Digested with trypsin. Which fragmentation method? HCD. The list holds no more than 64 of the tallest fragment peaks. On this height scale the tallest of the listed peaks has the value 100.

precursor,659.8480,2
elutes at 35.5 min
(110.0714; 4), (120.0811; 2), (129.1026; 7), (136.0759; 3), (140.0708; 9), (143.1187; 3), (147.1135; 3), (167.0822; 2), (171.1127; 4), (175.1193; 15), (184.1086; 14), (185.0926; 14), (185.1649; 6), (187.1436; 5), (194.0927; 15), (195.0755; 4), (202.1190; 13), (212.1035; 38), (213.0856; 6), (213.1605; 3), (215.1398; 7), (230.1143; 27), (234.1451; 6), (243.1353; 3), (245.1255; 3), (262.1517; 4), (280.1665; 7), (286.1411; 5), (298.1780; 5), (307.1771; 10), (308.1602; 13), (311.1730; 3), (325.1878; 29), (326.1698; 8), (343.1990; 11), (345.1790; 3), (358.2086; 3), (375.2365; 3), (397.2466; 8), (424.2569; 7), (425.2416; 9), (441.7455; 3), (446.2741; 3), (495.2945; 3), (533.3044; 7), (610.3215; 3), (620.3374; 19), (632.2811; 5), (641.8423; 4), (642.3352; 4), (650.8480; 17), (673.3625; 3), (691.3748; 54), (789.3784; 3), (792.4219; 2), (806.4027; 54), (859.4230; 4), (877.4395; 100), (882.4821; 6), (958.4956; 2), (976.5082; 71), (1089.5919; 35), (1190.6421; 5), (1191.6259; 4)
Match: QTIVADASSALSR
P(correct): 0.99
Runners-up: none in contention
Molecular formula: C54H95N17O21 | Theoretical neutral mass: 1317.6888 Da | Explained intensity: 78% | Bonds covered: 12 of 12 | Neutral mass: 1317.681 Da | Order not fixed by the main ion series: none
Assigned peaks:
(110.0714; 4) <unknown>, (120.0811; 2) <unknown>, (129.1026; 7) <unknown>, (136.0759; 3) <unknown>, (140.0708; 9) <unknown>, (143.1187; 3) <int(VA-CO)>, (147.1135; 3) <unknown>, (167.0822; 2) <unknown>, (171.1127; 4) <int(VA)>, (175.1193; 15) <y1>, (184.1086; 14) <unknown>, (185.0926; 14) <unknown>, (185.1649; 6) <int(IV-CO)>, (187.1436; 5) <int(TI-CO)>, (194.0927; 15) <unknown>, (195.0755; 4) <unknown>, (202.1190; 13) <a2>, (212.1035; 38) <b2-H2O>, (213.0856; 6) <b2-NH3>, (213.1605; 3) <int(IV)>, (215.1398; 7) <int(TI)>, (230.1143; 27) <b2>, (234.1451; 6) <unknown>, (243.1353; 3) <unknown>, (245.1255; 3) <y2-NH3>, (262.1517; 4) <y2>, (280.1665; 7) <unknown>, (286.1411; 5) <int(VAD)>, (298.1780; 5) <unknown>, (307.1771; 10) <unknown>, (308.1602; 13) <unknown>, (311.1730; 3) <unknown>, (325.1878; 29) <b3-H2O>, (326.1698; 8) <b3-NH3>, (343.1990; 11) <b3>, (345.1790; 3) <unknown>, (358.2086; 3) <y3-NH3>, (375.2365; 3) <y3>, (397.2466; 8) <unknown>, (424.2569; 7) <b4-H2O>, (425.2416; 9) <b4-NH3>, (441.7455; 3) <unknown>, (446.2741; 3) <y4>, (495.2945; 3) <b5-H2O>, (533.3044; 7) <y5>, (610.3215; 3) <b6-H2O>, (620.3374; 19) <y6>, (632.2811; 5) <unknown>, (641.8423; 4) <unknown>, (642.3352; 4) <unknown>, (650.8480; 17) <precursor-H2O 2+>, (673.3625; 3) <y7-H2O>, (691.3748; 54) <y7>, (789.3784; 3) <y8-NH3>, (792.4219; 2) <unknown>, (806.4027; 54) <y8>, (859.4230; 4) <y9-H2O>, (877.4395; 100) <y9>, (882.4821; 6) <unknown>, (958.4956; 2) <y10-H2O>, (976.5082; 71) <y10>, (1089.5919; 35) <y11>, (1190.6421; 5) <y12>, (1191.6259; 4) <unknown>